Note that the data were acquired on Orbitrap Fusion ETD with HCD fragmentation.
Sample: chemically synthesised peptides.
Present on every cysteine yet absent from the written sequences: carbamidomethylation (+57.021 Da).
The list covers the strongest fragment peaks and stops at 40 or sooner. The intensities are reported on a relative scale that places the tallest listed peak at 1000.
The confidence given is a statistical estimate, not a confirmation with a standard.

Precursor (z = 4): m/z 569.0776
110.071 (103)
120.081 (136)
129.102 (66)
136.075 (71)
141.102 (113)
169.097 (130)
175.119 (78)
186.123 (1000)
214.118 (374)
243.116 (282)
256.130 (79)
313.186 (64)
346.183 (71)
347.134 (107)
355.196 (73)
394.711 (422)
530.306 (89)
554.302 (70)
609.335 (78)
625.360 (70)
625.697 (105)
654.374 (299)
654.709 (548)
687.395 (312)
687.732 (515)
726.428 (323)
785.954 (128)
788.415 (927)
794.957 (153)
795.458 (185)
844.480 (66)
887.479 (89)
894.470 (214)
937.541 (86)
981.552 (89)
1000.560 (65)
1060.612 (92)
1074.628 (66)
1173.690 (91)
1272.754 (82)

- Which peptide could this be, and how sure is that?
  NVVSSVVHPLLQLVPHLHER (prob. 0.99)

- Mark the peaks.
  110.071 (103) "immonium H"
120.081 (136) "n/a"
129.102 (66) "n/a"
136.075 (71) "n/a"
141.102 (113) "n/a"
169.097 (130) "n/a"
175.119 (78) "y1"
186.123 (1000) "a2"
214.118 (374) "b2"
243.116 (282) "n/a"
256.130 (79) "n/a"
313.186 (64) "b3"
346.183 (71) "y5^2"
347.134 (107) "n/a"
355.196 (73) "n/a"
394.711 (422) "y6^2"
530.306 (89) "y13^3"
554.302 (70) "y4"
609.335 (78) "n/a"
625.360 (70) "y16^3"
625.697 (105) "y16^3 13C"
654.374 (299) "y17^3"
654.709 (548) "y17^3 13C"
687.395 (312) "y18^3"
687.732 (515) "y18^3 13C"
726.428 (323) "y12^2"
785.954 (128) "y13-18^2"
788.415 (927) "y6"
794.957 (153) "y13^2"
795.458 (185) "y13^2 13C"
844.480 (66) "y14^2"
887.479 (89) "y7"
894.470 (214) "n/a"
937.541 (86) "y16^2"
981.552 (89) "n/a"
1000.560 (65) "y8"
1060.612 (92) "n/a"
1074.628 (66) "n/a"
1173.690 (91) "n/a"
1272.754 (82) "n/a"

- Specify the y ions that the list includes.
  y1, y4, y5, y6, y7, y8, y12, y13, y14, y16, y17 and y18.

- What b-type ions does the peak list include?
  b2 and b3.

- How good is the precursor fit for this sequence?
  The theoretical value, m/z 569.0774, yields a relative error of +0.4 ppm.

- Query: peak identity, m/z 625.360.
  m/z 625.360 is y16^3: the last 16 residues (SVVHPLLQLVPHLHER), charge 3+.